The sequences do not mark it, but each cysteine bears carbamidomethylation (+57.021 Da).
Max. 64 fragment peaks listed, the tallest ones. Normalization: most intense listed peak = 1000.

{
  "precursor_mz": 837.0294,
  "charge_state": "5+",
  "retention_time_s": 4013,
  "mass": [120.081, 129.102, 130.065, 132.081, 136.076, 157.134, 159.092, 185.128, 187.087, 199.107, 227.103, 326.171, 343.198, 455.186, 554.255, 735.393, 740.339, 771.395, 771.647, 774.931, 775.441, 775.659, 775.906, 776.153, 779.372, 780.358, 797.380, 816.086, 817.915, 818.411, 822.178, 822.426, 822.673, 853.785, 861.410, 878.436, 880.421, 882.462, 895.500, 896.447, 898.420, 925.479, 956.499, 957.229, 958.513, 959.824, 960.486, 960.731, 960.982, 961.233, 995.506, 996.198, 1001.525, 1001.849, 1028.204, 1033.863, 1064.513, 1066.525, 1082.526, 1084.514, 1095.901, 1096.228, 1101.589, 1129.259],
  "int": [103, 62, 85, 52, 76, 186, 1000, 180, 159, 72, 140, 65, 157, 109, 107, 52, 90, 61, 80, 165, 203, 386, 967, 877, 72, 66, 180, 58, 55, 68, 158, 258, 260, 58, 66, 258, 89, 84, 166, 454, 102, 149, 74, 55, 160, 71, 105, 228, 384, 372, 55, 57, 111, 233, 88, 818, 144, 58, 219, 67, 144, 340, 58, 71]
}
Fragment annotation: 120.081 [imm. F], 136.076 [imm. Y], 157.134 [a2], 159.092 [imm. W], 185.128 [b2], 199.107 [TP internal], 227.103 [PE internal], 326.171 [PEV internal], 343.198 [b4], 455.186 [PNNE internal], 554.255 [PNNEV internal], 740.339 [PNNEVW internal], 774.931 [y14^2], 779.372 [b8-H2O], 780.358 [b8-NH3], 797.380 [b8], 878.436 [b9-H2O], 882.462 [y23^3], 896.447 [b9], 925.479 [y24^3], 958.513 [y25^3], 1001.525 [y26^3], 1033.863 [y27^3], 1064.513 [b10-H2O], 1082.526 [b10], 1095.901 [y28^3], 1096.228 [y28^3 isotope], 1101.589 [y19^2]
Call: ALGTPNNEVWPEVESLQDYKNTFPKWKPGSLASHVKN (confidence 0.90)
Modified residues: none
Elemental formula: C190H286N50O57
Backbone bonds with an ion: 11 of 36
Protein: Cyclin-dependent kinase 1 (CDK1, P06493)
Protein positions: 219-255
Organism: Homo sapiens

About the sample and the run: The origin of the sample is Homo sapiens. Experimental condition: strain: Jurkat; extract: K-GG peptide immunoprecipitation; method: SILAC triple labelling (light/medium/heavy), basic reversed-phase fractionation; fraction: basic reversed-phase fraction 6. Acquired with HCD fragmentation.